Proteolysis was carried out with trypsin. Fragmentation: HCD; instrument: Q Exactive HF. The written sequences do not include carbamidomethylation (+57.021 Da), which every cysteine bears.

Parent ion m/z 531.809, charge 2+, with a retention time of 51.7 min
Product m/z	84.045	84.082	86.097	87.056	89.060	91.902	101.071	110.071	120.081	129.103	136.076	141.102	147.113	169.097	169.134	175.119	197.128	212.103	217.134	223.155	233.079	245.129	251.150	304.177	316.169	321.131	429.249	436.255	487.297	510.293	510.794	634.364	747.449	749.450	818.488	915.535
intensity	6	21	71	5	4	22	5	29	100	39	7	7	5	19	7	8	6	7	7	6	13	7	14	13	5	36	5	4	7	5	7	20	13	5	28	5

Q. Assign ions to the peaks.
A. 175.12 = y(1) +R | 487.30 = y(4) +QAL | 634.36 = y(5) +F | 747.45 = y(6) +L | 818.49 = y(7) +A | 915.54 = y(8) +P | 245.13 = b(2) +FP | 316.17 = b(3) +A | 429.25 = b(4) +L | 217.13 = a(2) | 141.10 = int(PA-CO) | 169.10 = int(PA) | 84.05 = immonium Q-NH3 | 86.10 = immonium L/I | 101.07 = immonium Q | 120.08 = immonium F

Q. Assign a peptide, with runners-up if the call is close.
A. FPALFQALR
Confidence: 99%